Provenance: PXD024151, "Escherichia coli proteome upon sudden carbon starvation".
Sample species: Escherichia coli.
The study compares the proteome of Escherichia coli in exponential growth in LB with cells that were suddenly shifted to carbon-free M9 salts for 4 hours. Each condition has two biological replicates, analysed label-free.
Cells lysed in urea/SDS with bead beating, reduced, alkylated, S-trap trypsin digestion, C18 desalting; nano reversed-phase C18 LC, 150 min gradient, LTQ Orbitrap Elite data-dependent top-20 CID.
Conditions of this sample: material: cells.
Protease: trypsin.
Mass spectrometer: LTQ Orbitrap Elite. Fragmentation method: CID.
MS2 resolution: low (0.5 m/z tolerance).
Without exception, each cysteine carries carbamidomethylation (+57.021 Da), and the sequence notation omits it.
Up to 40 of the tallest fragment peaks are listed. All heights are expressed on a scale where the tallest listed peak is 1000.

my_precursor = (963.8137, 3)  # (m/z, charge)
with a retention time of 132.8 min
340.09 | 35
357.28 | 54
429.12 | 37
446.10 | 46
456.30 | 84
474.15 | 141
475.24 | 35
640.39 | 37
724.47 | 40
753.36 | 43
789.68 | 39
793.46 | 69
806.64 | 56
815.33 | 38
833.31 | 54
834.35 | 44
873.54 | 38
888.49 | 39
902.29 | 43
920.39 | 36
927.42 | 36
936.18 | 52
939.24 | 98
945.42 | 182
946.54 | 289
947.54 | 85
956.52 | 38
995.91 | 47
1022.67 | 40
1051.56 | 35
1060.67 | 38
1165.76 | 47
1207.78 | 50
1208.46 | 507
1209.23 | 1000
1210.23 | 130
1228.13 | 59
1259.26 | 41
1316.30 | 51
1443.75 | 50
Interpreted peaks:
mz,ion
789.68,y13++
939.24,y16++ +PDS
1208.46,y21++
474.15,b5+
927.42,y8-NH3+
456.30,b5-H2O+
753.36,b8-H2O+
475.24,b5+ 13C
Top hit: SATDVPAEELPDSEMFLLGRPM(+15.99)LQAR (confidence 0.35); SATDVPAEELPDSEM(+15.99)FLLGRPMLQAR (confidence 0.25)
The fragments leave the site open.